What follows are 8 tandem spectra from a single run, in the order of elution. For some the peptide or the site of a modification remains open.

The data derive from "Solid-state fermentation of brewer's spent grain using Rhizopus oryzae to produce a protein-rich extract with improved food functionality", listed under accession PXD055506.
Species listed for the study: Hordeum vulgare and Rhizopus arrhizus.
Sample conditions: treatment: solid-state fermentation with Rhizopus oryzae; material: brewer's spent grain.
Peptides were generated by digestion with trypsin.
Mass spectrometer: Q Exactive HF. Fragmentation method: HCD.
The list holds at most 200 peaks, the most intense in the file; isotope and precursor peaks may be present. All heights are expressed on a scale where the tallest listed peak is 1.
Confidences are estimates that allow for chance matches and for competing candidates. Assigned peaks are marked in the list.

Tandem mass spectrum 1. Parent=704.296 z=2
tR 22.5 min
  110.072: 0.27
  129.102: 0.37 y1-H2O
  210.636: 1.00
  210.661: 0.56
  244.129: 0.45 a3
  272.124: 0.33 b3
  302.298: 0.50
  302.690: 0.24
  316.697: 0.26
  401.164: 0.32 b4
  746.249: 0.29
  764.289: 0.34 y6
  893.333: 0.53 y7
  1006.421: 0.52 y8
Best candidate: DGVELEEDEEDK with an M+1 precursor
Confidence: 0.90
Mods: none | Calculated mass: 1405.5733 Da | Matched intensity: 48% | Order not shown by the fragments: D1-V3, E7-K12

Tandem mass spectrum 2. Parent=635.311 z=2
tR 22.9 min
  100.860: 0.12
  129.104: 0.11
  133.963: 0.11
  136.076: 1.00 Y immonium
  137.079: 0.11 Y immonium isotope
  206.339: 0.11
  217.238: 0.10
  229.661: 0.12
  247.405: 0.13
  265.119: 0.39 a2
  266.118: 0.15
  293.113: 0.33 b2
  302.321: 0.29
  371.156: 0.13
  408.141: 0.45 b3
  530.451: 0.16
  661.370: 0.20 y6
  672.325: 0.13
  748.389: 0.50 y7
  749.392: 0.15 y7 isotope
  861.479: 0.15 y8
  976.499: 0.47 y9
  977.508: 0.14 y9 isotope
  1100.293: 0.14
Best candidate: YEDISTINASR with an M+1 precursor
Confidence: 0.90
Mods: none | Calculated mass: 1267.6044 Da | Matched intensity: 68% | Order not shown by the fragments: Y1-E2, T6-R11

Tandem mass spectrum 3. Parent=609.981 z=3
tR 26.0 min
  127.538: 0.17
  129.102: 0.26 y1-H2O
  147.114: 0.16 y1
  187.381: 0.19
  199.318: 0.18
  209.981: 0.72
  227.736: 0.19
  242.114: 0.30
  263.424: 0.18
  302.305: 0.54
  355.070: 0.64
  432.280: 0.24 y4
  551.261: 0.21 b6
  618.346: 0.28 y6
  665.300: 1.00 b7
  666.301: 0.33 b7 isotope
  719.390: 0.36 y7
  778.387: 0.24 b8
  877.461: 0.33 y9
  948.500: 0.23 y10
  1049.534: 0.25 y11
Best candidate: HAGDLGNITASATGEATLK with an M+1 precursor
Confidence: 0.99
Mods: none | Calculated mass: 1825.9170 Da | Matched intensity: 56% | Organism: Rhizopus oryzae | Order not shown by the fragments: H1-G6, S11-A12, G14-E15, A16-L18

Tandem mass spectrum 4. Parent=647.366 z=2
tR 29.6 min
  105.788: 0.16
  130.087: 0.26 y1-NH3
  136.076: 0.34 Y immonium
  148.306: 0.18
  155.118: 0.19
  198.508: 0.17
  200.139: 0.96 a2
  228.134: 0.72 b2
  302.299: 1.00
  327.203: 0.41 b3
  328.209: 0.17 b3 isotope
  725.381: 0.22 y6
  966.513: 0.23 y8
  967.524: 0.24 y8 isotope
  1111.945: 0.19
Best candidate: NLVIQSSYQIK with an M+1 precursor
Confidence: 0.80
Alternatives: another sequence or form, 0.20

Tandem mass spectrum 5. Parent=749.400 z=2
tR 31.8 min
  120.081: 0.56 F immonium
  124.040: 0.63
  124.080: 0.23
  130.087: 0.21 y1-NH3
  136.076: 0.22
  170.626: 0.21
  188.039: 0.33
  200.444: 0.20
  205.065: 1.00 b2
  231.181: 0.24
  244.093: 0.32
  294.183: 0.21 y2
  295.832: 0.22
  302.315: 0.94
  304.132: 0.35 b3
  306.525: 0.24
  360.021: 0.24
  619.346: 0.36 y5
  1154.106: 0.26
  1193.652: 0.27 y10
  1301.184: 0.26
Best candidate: GM(+15.99)VFAIDKPEVFK with an M+1 precursor
Confidence: 0.70
Alternatives: another sequence or form, 0.30

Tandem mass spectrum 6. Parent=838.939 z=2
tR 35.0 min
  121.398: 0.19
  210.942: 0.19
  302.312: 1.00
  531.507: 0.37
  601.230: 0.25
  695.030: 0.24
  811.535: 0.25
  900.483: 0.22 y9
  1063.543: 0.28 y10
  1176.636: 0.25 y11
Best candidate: AADEIIYENGVAVGVR with an M+1 precursor
Confidence: 0.60
Alternatives: another sequence or form, 0.40

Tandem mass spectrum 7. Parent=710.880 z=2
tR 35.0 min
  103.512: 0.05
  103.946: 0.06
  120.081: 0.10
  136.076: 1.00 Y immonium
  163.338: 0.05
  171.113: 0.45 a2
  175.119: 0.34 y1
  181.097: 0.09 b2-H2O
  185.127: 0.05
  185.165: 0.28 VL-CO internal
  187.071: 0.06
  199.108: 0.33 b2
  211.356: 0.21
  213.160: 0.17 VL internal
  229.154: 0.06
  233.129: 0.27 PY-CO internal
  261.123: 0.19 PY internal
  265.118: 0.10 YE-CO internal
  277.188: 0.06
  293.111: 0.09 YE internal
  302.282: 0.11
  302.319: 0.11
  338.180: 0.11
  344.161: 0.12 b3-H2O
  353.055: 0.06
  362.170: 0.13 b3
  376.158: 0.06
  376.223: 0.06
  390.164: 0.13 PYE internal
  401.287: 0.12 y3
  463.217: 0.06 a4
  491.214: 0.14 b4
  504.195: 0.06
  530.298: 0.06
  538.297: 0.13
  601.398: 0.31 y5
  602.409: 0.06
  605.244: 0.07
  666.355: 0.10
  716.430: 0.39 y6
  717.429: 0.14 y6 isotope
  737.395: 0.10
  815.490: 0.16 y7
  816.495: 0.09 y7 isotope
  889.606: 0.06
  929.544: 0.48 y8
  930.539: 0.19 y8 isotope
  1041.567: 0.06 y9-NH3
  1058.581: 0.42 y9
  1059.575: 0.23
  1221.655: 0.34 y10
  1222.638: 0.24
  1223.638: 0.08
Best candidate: TPYENVDTVLIR with an M+1 precursor
Confidence: 0.99
Mods: none | Calculated mass: 1418.7405 Da | Matched intensity: 73% | Order not shown by the fragments: T1-P2, T8-V9

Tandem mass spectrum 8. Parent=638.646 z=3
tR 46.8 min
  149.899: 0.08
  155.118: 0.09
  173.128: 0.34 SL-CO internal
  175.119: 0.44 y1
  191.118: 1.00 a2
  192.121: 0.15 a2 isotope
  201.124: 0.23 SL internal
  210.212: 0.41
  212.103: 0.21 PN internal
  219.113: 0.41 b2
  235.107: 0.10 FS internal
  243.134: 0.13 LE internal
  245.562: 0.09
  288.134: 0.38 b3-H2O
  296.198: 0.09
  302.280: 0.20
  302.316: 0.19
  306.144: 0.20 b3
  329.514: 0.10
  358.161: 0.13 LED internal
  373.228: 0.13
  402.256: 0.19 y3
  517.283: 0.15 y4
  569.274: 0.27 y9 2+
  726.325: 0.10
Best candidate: AFSLLEDPNFFDDARR with an M+1 precursor
Confidence: 0.90
Mods: none | Calculated mass: 1911.9115 Da | Matched intensity: 74% | Order not shown by the fragments: A1-F2, L4-D7, P8-D12, A14-R15